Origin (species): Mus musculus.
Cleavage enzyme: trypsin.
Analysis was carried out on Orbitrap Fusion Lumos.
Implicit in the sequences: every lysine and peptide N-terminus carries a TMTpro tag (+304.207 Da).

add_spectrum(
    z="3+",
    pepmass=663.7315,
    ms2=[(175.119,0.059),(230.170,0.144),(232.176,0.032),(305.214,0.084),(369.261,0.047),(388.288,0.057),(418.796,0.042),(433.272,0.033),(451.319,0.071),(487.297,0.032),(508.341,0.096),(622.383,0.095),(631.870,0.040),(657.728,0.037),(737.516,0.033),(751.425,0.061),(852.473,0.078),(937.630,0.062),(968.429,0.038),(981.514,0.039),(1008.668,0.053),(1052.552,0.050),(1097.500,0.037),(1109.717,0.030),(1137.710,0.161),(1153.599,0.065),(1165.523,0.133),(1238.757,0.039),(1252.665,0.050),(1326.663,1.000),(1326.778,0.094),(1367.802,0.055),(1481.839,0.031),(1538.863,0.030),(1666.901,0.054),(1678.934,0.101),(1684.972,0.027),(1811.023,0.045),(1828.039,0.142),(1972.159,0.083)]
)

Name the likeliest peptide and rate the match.
- KVTAETENGK	very strong, 99%

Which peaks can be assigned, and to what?
b5 = 1137.71, y2 = 508.34, y3 = 622.38, whole tag = 305.21, y5 = 852.47, y1 = 451.32, y8 = 1153.60, b3 = 937.63, y4 = 751.43, b7 = 1367.80, b4 = 1008.67, y9 = 1252.67, y7 = 1052.55, b1^2 = 369.26, b2^2 = 418.80, y6 = 981.51, b6 = 1238.76, p-18^3 = 657.73, b1 = 737.52, b8 = 1481.84, a5 = 1109.72, b9 = 1538.86

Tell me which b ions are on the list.
b1, b2, b3, b4, b5, b6, b7, b8 and b9.

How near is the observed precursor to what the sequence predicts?
Calculated m/z: 663.7314; error: +0.1 ppm.